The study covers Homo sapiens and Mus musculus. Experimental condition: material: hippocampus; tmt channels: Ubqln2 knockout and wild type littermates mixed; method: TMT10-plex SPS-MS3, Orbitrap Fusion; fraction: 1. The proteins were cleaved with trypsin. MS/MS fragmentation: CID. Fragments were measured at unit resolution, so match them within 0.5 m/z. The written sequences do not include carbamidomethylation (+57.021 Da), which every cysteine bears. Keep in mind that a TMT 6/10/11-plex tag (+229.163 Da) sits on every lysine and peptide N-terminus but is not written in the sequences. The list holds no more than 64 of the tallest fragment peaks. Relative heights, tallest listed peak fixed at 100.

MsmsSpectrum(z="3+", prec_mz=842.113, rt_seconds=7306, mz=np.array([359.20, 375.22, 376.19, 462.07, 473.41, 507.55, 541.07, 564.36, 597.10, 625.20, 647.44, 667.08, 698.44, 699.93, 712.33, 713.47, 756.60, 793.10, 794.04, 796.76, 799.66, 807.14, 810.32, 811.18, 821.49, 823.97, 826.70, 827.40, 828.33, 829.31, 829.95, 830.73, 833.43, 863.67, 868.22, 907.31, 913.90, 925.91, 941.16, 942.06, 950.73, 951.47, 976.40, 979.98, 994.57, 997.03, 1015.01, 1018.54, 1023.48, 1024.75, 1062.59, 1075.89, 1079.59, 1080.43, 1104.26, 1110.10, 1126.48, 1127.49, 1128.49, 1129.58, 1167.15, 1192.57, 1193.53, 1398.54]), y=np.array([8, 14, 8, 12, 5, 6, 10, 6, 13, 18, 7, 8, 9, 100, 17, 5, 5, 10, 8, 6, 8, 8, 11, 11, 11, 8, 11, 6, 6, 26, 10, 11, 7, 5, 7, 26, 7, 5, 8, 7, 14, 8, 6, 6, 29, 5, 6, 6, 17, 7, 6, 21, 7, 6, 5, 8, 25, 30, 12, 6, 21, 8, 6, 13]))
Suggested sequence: EPLEPNGIITQYEVSYSSIR, fairly high, 90%
Modifications: only the fixed ones
Chemical formula: C110[13C]4H179N26[15N]O37
Matched intensity: 29%
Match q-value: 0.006
Order taken from the database: P2-E4, P5-I8, Q11-Y12, S18-R20
Annotated peaks: 359.20: b1+; 375.22: y3+; 462.07: y4+; 625.20: y5+; 647.44: b10++; 667.08: y11++; 698.44: b4+; 712.33: y6+; 713.47: y6+ isotope; 793.10: b12++; 811.18: y7+; 907.31: b14++; 913.90: y16++; 950.73: b15++; 1075.89: b17++; 1079.59: b8+; 1080.43: b8+ isotope; 1110.10: b18-H2O++; 1192.57: b9+; 1193.53: b9+ isotope